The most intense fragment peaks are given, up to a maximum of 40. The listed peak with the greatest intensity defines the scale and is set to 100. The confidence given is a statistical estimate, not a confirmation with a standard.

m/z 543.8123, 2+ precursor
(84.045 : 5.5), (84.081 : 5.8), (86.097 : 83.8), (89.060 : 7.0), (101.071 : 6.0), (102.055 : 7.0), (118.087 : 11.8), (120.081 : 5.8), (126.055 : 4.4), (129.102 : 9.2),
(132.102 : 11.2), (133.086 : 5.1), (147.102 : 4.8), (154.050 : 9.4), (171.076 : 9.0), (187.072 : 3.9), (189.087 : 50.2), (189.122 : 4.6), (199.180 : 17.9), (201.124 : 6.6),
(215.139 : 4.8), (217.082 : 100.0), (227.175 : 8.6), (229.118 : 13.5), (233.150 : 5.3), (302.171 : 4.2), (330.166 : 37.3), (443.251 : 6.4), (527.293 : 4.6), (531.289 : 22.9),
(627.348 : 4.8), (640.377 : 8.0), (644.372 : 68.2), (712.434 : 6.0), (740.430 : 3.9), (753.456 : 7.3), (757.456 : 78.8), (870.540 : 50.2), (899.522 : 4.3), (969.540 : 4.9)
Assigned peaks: {"imm E-H2O": 84.045, "imm L/I": 86.097, "imm Q": 101.071, "imm E": 102.055, "y1": 118.087, "a2": 189.087, "int II-CO": 199.180, "b2": 217.082, "int II": 227.175, "y2-H2O": 229.118, "a3": 302.171, "b3": 330.166, "b4": 443.251, "int LRQE": 527.293, "y4": 531.289, "y5-NH3": 627.348, "y5": 644.372, "b6": 712.434, "y6-NH3": 740.430, "y6": 757.456, "y7": 870.540, "b8": 969.540}
Candidates:
1. SEIILRQEV - high
Mods: none; Elemental formula: C47H83N13O16; Calculated mass: 1085.6081 Da; Precursor mass error: +1.8 ppm; Cleavages seen: 6 of 8; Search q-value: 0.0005; Protein match: GPI alpha-1,4-mannosyltransferase I, stabilizing subunit (PIGX, Q8TBF5); Location: 44-52; Organism: Homo sapiens; Order not shown by the fragments: S1-E2, Q7-E8

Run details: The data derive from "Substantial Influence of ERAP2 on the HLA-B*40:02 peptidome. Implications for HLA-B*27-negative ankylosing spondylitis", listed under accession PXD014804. Sample source (organism): Homo sapiens. Sample details: strain: HMy2.C1R transfected with HLA-B*40:02; material: B lymphoblastoid cells; extract: HLA class I-bound peptides (W6/32 immunoaffinity, acid elution). The peptides were measured without protease digestion. The fragmentation method was HCD, and the measurements were made on Q Exactive.